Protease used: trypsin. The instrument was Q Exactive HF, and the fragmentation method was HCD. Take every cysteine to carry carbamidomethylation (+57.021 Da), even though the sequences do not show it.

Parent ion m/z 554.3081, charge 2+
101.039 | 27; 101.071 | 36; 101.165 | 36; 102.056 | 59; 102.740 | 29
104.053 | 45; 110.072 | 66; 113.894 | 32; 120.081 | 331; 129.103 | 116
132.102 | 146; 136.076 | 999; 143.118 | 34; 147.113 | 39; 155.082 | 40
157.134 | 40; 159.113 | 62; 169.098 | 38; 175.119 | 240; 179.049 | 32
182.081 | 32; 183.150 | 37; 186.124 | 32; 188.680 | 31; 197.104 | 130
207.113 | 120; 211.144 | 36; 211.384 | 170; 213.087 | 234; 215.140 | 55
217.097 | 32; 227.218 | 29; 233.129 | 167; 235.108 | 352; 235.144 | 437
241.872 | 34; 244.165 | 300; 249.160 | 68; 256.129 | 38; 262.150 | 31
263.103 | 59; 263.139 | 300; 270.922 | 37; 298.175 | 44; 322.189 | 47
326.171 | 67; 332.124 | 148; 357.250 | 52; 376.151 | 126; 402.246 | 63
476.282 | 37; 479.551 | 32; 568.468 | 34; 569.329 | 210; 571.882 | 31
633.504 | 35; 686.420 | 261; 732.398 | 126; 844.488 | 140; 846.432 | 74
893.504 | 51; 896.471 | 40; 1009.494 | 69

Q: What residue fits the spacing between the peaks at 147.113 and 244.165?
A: A gap of 97.052 fits proline (P), residue mass 97.053.

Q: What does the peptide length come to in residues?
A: It has 9 residues.

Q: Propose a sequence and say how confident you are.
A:
* VYLYPDIPK	99%

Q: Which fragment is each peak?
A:
129.103  y1-H2O
136.076  imm. Y
147.113  y1
235.144  a2
244.165  y2
263.139  b2
326.171  int(PDI)
357.250  y3
376.151  int(YPD)
569.329  y5
732.398  y6
846.432  b7-H2O

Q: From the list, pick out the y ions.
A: y1, y2, y3, y5 and y6.

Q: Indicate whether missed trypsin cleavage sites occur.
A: None were missed.